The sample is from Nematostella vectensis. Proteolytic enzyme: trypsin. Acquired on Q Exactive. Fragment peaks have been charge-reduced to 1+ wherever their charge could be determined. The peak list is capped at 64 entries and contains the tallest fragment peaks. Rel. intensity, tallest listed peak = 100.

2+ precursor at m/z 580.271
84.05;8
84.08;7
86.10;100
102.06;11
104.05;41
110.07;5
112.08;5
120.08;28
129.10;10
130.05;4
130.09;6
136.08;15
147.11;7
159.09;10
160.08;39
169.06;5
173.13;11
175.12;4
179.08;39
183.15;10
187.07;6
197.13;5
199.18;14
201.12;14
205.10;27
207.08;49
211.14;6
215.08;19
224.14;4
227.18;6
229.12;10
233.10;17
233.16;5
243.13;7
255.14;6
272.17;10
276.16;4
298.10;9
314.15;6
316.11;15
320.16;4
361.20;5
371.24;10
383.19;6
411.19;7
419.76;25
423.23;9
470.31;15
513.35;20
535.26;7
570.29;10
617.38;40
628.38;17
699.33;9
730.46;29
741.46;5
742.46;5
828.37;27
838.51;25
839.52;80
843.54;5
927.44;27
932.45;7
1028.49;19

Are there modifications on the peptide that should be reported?
No modification to report.

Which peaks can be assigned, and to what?
| m/z | ion |
|---|---|
| 147.11 | y(1)+ |
| 276.16 | y(2)+ |
| 423.23 | y(3)+ |
| 570.29 | y(4)+ |
| 699.33 | y(5)+ |
| 828.37 | y(6)+ |
| 927.44 | y(7)+ |
| 1028.49 | y(8)+ |
| 233.10 | b(2)+ |
| 129.10 | y(1)-H2O+ |
| 130.09 | y(1)-NH3+ |
| 215.08 | b(2)-H2O+ |
| 314.15 | b(3)-H2O+ |
| 205.10 | a(2)+ |
| 84.05 | imm. E-H2O |
| 84.08 | imm. K-NH3 |
| 102.06 | imm. E |
| 104.05 | imm. M |
| 120.08 | imm. F |

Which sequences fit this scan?
MTVEEFFEK [near certain, 99%]

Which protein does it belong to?
Amine oxidase (NEMVEDRAFT_v1g229539, A7S6X6), residues 155 to 163.

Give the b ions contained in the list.
b2.

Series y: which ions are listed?
y1, y2, y3, y4, y5, y6, y7 and y8.